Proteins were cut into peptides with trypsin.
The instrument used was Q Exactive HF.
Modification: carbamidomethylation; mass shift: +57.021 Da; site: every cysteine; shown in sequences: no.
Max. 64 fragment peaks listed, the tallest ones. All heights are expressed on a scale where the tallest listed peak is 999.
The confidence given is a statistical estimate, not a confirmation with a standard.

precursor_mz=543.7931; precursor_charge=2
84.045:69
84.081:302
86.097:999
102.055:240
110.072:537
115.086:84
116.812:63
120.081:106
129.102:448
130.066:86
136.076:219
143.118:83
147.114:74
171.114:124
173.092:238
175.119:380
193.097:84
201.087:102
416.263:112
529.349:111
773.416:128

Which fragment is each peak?
84.045 imm. E-H2O, 86.097 imm. L/I, 102.055 imm. E, 143.118 int(IG-CO), 171.114 int(IG), 173.092 a2, 175.119 y1, 201.087 b2, 416.263 y4, 529.349 y5, 773.416 y7

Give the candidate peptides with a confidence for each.
1. AEIDEIGLAR (very high, 99%)